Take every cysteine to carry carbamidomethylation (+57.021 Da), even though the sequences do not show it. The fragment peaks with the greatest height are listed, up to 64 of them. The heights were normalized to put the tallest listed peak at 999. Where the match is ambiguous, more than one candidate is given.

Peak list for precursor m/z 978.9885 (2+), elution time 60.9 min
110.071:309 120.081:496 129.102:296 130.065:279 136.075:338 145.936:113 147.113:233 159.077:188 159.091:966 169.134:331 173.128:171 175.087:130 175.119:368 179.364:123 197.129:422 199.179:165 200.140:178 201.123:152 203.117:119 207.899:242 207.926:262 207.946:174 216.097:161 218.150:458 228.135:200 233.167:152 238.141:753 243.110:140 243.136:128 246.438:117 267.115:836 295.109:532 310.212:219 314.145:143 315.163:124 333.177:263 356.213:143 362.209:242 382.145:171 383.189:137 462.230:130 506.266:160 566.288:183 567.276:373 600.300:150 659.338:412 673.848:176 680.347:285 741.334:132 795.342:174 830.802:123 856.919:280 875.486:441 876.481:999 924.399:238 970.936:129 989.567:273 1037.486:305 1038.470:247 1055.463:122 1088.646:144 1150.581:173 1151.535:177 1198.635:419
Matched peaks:
y1 +K	147.113
y2 +A	218.150
y3 +N[+0.9840]	333.177
y5 +SF	567.276
y8 +PVI	876.481
y9 +L	989.567
b2 +M[+15.9949]F	295.109
b3 +S	382.145
y1-H2O	129.102
y2-H2O	200.140
y2-NH3	201.123
a2	267.115
int(LPV)	310.212
int(PVISFN[+0.9840])	659.338
immonium F	120.081
Candidate sequences:
#1 M[+15.9949]FSNTEELLPVISFN[+0.9840]AK - 99%
Modified residues: oxidation on M1 and deamidation on N15 | Precursor error: +3.8 ppm | Intensity explained: 34% | Backbone bonds with an ion: 8 of 16 | Precursor neutral mass: 1955.962 Da | Stretches of unproven order: M1-F2, N4-L8, P10-I12, S13-F14

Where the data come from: The protease used was trypsin. Mass spectrometer Q Exactive, fragmentation HCD.